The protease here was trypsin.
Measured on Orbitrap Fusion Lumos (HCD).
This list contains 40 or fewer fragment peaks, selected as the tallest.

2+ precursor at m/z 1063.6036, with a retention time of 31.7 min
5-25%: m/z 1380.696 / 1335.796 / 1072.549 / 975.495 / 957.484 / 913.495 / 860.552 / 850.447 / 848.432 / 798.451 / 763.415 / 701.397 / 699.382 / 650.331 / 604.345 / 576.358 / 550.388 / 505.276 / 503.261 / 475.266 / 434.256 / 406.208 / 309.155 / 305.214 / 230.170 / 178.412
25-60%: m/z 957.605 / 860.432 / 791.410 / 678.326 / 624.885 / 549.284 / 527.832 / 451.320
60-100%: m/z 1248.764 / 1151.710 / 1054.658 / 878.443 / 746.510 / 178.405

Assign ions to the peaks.
- 1248.764: y9
- 878.443: b5
- 1054.658: y7
- 1151.710: y8
- 746.510: y4
- 678.326: b3
- 791.410: b4
- 624.885: y9++
- 451.320: y1
- 860.432: b5-H2O
- 957.605: y6
- 549.284: b2
- 527.832: y7++
- 550.388: y2
- 975.495: b6
- 503.261: int PPPPN
- 576.358: y8++
- 1335.796: y10
- 434.256: b1
- 763.415: a4
- 957.484: b6-H2O
- 650.331: a3
- 850.447: a5
- 860.552: y5
- 1380.696: b10
- 406.208: int PPPN
- 1072.549: b7
- 604.345: int PPNPVV
- 505.276: int PPNPV
- 309.155: int PPN
- 305.214: whole tag

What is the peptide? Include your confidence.
  [TMTpro]-EDEISPPPPNPVVK[TMTpro], 99%

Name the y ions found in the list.
y1, y2, y4, y5, y6, y7, y8, y9 and y10.